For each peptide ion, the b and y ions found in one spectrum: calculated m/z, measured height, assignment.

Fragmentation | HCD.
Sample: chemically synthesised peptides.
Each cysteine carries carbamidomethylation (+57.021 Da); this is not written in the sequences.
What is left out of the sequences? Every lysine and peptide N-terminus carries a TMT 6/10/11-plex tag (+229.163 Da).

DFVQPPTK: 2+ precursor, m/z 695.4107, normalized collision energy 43
<pre>
336.218 <2> "y(4)++"
345.197 <100> "b(1)"
376.276 <32> "y(1)"
477.323 <14> "y(2)"
492.266 <88> "b(2)"
574.376 <56> "y(3)"
591.334 <52> "b(3)"
671.429 <84> "y(4)"
719.393 <31> "b(4)"
799.488 <1> "y(5)"
816.445 <1> "b(5)"
</pre>

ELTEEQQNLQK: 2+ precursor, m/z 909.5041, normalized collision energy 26
<pre>
359.213 <81> "b(1)"
376.276 <100> "y(1)"
472.297 <71> "b(2)"
504.334 <73> "y(2)"
573.345 <50> "b(3)"
617.418 <36> "y(3)"
702.387 <66> "b(4)"
731.461 <51> "y(4)"
831.430 <80> "b(5)"
859.520 <47> "y(5)"
959.488 <46> "b(6)"
987.578 <62> "y(6)"
1087.547 <40> "b(7)"
1116.621 <50> "y(7)"
1201.590 <38> "b(8)"
1245.664 <37> "y(8)"
1314.674 <45> "b(9)"
1346.711 <53> "y(9)"
1442.732 <51> "b(10)"
1459.795 <49> "y(10)"
</pre>

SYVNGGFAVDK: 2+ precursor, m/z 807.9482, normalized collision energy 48
<pre>
317.202 <100> "b(1)"
376.276 <48> "y(1)"
480.266 <45> "b(2)"
491.303 <10> "y(2)"
579.334 <12> "b(3)"
590.371 <4> "y(3)"
661.408 <3> "y(4)"
693.377 <8> "b(4)"
750.398 <4> "b(5)"
807.420 <9> "b(6)"
954.488 <3> "b(7)"
1025.525 <1> "b(8)"
</pre>

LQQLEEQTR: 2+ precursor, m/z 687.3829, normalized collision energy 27
<pre>
175.119 <60> "y(1)"
276.167 <8> "y(2)"
343.254 <82> "b(1)"
404.225 <58> "y(3)"
471.313 <44> "b(2)"
533.268 <75> "y(4)"
599.371 <41> "b(3)"
662.310 <24> "y(5)"
712.456 <50> "b(4)"
775.394 <27> "y(6)"
841.498 <100> "b(5)"
903.453 <35> "y(7)"
970.541 <74> "b(6)"
1031.512 <87> "y(8)"
1098.599 <34> "b(7)"
1199.647 <28> "b(8)"
</pre>

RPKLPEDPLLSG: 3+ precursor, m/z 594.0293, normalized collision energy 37
<pre>
163.071 <14> "y(2)"
276.155 <2> "y(3)"
386.271 <5> "b(1)"
477.337 <4> "b(4)++"
525.863 <1> "b(5)++"
590.384 <10> "b(6)++"
647.898 <100> "b(7)++"
696.424 <35> "b(8)++"
752.966 <46> "b(9)++"
809.508 <3> "b(10)++"
1179.761 <1> "b(6)"
1294.788 <3> "b(7)"
</pre>

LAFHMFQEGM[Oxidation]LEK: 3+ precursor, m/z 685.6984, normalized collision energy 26
<pre>
349.713 <53> "b(4)++"
376.276 <38> "y(1)"
383.223 <3> "y(4)++"
415.233 <50> "b(5)++"
476.255 <3> "y(6)++"
488.767 <50> "b(6)++"
505.318 <56> "y(2)"
540.284 <9> "y(7)++"
552.797 <79> "b(7)++"
561.360 <15> "b(3)"
613.818 <15> "y(8)++"
617.318 <100> "b(8)++"
618.402 <44> "y(3)"
645.829 <50> "b(9)++"
679.338 <12> "y(9)++"
698.419 <35> "b(4)"
719.346 <71> "b(10)++"
747.868 <3> "y(10)++"
765.438 <15> "y(4)"
775.888 <32> "b(11)++"
822.459 <59> "y(5)"
829.459 <24> "b(5)"
840.410 <21> "b(12)++"
951.502 <41> "y(6)"
976.528 <15> "b(6)"
1079.560 <15> "y(7)"
1104.586 <6> "b(7)"
1226.629 <12> "y(8)"
1233.629 <3> "b(8)"
1290.650 <3> "b(9)"
</pre>

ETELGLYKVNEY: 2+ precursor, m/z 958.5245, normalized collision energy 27
<pre>
359.213 <15> "b(1)"
460.260 <7> "b(2)"
589.303 <28> "b(3)"
696.911 <40> "b(8)++"
702.387 <22> "b(4)"
746.445 <53> "b(9)++"
759.409 <12> "b(5)"
803.466 <34> "b(10)++"
867.988 <100> "b(11)++"
872.493 <21> "b(6)"
881.493 <20> "y(5)"
1035.556 <13> "b(7)"
1044.556 <24> "y(6)"
1157.640 <9> "y(7)"
1214.662 <31> "y(8)"
1327.746 <22> "y(9)"
1392.814 <3> "b(8)"
1456.788 <7> "y(10)"
1491.882 <2> "b(9)"
1557.836 <21> "y(11)"
</pre>

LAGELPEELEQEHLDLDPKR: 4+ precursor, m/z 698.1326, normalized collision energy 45
<pre>
175.119 <22> "y(1)"
315.218 <50> "y(3)++"
343.254 <18> "b(1)"
414.291 <16> "b(2)"
429.274 <6> "y(5)++"
471.313 <29> "b(3)"
486.787 <2> "y(6)++"
543.329 <3> "y(7)++"
600.355 <100> "b(4)"
611.859 <7> "y(8)++"
629.430 <47> "y(3)"
676.380 <3> "y(9)++"
713.440 <45> "b(5)"
740.409 <2> "y(10)++"
744.457 <1> "y(4)"
804.931 <2> "y(11)++"
810.492 <1> "b(6)"
857.541 <4> "y(5)"
861.473 <1> "y(12)++"
939.535 <7> "b(7)"
972.568 <3> "y(6)"
1068.578 <7> "b(8)"
1085.652 <3> "y(7)"
</pre>

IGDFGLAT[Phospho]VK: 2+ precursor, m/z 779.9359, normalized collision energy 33
<pre>
343.254 <37> "b(1)"
376.276 <67> "y(1)"
400.276 <6> "b(2)"
475.344 <70> "y(2)"
515.303 <100> "b(3)"
662.371 <11> "b(4)"
719.393 <11> "b(5)"
727.395 <6> "y(4)"
832.477 <17> "b(6)"
903.514 <15> "b(7)"
1044.569 <10> "y(7)"
</pre>

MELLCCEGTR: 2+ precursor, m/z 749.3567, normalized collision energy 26
<pre>
175.119 <58> "y(1)"
276.167 <4> "y(2)"
333.188 <100> "y(3)"
361.211 <61> "b(1)"
490.253 <85> "b(2)"
603.337 <64> "b(3)"
622.261 <15> "y(5)"
716.421 <87> "b(4)"
782.292 <50> "y(6)"
876.452 <47> "b(5)"
895.376 <50> "y(7)"
1008.460 <82> "y(8)"
1036.483 <20> "b(6)"
1137.503 <83> "y(9)"
1165.525 <89> "b(7)"
1222.547 <20> "b(8)"
1323.594 <32> "b(9)"
</pre>

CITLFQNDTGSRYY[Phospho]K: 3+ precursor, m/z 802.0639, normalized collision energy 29
<pre>
376.276 <15> "y(1)"
390.201 <17> "b(1)"
469.739 <4> "y(4)++"
503.285 <10> "b(2)"
513.255 <4> "y(5)++"
541.765 <7> "y(6)++"
592.289 <100> "y(7)++"
604.333 <10> "b(3)"
619.305 <4> "y(2)"
649.803 <4> "y(8)++"
706.824 <4> "y(9)++"
717.417 <14> "b(4)"
782.369 <12> "y(3)"
811.912 <12> "b(12)++"
844.388 <8> "y(11)++"
864.485 <8> "b(5)"
893.443 <2> "b(13)++"
900.930 <4> "y(12)++"
951.453 <8> "y(13)++"
992.544 <4> "b(6)"
1007.995 <9> "y(14)++"
1106.587 <3> "b(7)"
1221.614 <17> "b(8)"
</pre>

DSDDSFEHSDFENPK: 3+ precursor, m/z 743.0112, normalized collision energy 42
<pre>
345.197 <18> "b(1)"
376.276 <36> "y(1)"
432.229 <5> "b(2)"
473.328 <100> "y(2)"
547.256 <26> "b(3)"
581.746 <10> "b(8)++"
587.371 <12> "y(3)"
625.262 <2> "b(9)++"
662.283 <67> "b(4)"
682.776 <10> "b(10)++"
716.414 <7> "y(4)"
749.315 <50> "b(5)"
863.482 <6> "y(5)"
896.383 <28> "b(6)"
978.509 <3> "y(6)"
1025.426 <35> "b(7)"
1065.541 <5> "y(7)"
</pre>